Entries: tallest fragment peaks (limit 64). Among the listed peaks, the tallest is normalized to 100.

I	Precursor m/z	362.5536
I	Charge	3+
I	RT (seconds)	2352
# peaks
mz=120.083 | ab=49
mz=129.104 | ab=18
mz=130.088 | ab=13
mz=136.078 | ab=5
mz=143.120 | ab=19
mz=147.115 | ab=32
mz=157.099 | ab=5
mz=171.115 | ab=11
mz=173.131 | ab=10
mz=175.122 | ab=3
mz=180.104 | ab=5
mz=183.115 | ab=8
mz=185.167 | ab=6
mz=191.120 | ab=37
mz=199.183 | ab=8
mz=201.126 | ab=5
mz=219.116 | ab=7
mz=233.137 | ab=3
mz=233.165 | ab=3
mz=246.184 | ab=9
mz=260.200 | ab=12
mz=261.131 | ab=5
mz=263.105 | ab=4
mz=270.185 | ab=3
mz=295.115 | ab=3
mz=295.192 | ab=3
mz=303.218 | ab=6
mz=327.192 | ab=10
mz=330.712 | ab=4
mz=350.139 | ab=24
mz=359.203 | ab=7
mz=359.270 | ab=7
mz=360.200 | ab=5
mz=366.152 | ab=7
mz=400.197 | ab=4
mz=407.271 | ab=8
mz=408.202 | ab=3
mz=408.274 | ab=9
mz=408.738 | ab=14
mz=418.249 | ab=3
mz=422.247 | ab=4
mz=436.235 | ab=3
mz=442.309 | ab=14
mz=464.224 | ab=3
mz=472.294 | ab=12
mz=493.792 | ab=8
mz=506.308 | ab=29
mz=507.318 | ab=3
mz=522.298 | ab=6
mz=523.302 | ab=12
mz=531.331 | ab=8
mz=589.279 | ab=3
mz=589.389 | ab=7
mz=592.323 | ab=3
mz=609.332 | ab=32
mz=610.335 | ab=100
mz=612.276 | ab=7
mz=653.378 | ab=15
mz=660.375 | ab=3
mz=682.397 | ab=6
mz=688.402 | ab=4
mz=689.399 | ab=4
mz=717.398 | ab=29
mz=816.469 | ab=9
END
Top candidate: VGLVGELDRK, probability 0.99
Modifications: none
Calculated mass: 1084.6241 Da
Error: +13.7 ppm
Explained intensity: 22%
Bonds covered: 9 of 9
Observed mass: 1084.639 Da
Residues whose order the peaks leave open: none
Annotation: 147.115 = y1, 303.218 = y2, 418.249 = y3, 531.331 = y4, 660.375 = y5, 717.398 = y6, 359.203 = y6(2+), 816.469 = y7, 408.738 = y7(2+), 493.792 = y9(2+), 157.099 = b2, 270.185 = b3, 130.088 = y1-NH3, 129.104 = a2

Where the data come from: Recorded for this sample: material: bacterial cells; medium: meat simulation medium; time: exponential growth phase. Proteins were subjected to digestion with trypsin. Setup: Q Exactive HF-X, HCD.